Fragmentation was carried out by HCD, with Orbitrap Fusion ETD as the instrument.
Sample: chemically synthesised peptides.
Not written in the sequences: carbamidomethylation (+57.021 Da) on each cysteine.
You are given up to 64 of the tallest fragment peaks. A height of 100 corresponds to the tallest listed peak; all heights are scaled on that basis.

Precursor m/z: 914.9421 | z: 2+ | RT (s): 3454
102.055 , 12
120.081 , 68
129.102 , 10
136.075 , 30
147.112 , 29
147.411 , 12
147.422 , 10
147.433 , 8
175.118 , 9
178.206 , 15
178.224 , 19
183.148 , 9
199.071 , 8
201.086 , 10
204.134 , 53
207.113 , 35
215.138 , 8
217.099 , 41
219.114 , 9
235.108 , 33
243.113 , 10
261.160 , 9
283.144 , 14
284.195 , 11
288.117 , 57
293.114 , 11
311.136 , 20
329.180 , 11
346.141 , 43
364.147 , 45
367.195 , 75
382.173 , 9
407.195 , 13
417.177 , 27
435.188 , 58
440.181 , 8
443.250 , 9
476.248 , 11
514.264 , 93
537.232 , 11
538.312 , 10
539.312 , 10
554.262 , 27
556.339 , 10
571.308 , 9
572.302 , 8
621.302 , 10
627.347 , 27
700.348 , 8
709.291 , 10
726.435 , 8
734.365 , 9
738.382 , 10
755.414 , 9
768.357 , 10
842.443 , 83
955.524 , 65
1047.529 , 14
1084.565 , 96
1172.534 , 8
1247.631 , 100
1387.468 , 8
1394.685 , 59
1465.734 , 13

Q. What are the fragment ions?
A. 102.055 [immonium E], 120.081 [immonium F], 129.102 [y1-H2O], 136.075 [immonium Y], 147.112 [y1], 201.086 [int EA], 204.134 [y2], 207.113 [a2], 217.099 [b2-H2O], 219.114 [int AF], 235.108 [b2], 261.160 [int IF], 283.144 [int FY-CO], 288.117 [int SEA], 293.114 [int YE], 311.136 [int FY], 329.180 [int ISQ], 346.141 [b3-H2O], 364.147 [b3], 367.195 [y3], 382.173 [int AFY], 407.195 [a4], 417.177 [b4-H2O], 435.188 [b4], 440.181 [int FYE], 476.248 [int SQIF], 514.264 [y4], 627.347 [y5], 738.382 [y6-NH3], 755.414 [y6], 842.443 [y7], 955.524 [y8], 1084.565 [y9], 1247.631 [y10], 1394.685 [y11], 1465.734 [y12]

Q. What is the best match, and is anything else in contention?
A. FSEAFYEISQIFYGK
Match confidence: confident

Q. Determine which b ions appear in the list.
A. b2, b3 and b4.